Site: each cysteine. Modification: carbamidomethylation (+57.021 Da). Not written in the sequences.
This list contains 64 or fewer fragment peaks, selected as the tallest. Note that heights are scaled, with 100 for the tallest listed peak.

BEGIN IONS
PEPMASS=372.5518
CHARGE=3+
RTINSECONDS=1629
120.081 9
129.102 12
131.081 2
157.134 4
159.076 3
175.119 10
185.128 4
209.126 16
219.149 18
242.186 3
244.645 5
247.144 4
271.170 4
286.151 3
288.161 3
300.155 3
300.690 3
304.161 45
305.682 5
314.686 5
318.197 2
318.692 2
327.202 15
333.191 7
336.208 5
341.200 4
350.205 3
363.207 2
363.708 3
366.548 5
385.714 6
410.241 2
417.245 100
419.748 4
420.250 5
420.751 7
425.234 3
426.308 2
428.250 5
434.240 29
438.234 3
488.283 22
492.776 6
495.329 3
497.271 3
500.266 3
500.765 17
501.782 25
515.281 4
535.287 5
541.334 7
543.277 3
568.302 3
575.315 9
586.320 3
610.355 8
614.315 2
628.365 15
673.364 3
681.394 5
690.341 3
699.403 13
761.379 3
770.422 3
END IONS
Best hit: IKLADSALER - 99%
Modifications: none; Molecular formula: C48H86N14O16; Mass error: -0.9 ppm; Share of listed intensity explained: 64%; Bonds covered: 9 of 9; Precursor neutral mass: 1114.634 Da; Residues the ladder does not order: none
Peak labels:
417.245 y3
304.161 y2
501.782 y9++
488.283 y4
209.126 y3++
628.365 b6
699.403 b7
175.119 y1
575.315 y5
610.355 b6-H2O
541.334 b5
492.776 y9-H2O++
305.682 b6-H2O++
681.394 b7-H2O
366.548 prec-H2O+++
314.686 b6++
244.645 y4++
428.250 int KLAD
271.170 b5++
341.200 b7-H2O++
185.128 int LA
157.134 int LA-CO
761.379 y7
286.151 y2-H2O
242.186 b2
690.341 y6
300.155 int LAD
350.205 b7++
288.161 y5++
159.076 int SA
426.308 b4
131.081 int SA-CO

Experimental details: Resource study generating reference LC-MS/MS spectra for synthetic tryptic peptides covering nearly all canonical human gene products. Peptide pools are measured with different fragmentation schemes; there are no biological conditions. Conditions of this sample: run type: standard. Fragmentation: HCD. Material: synthetic peptides.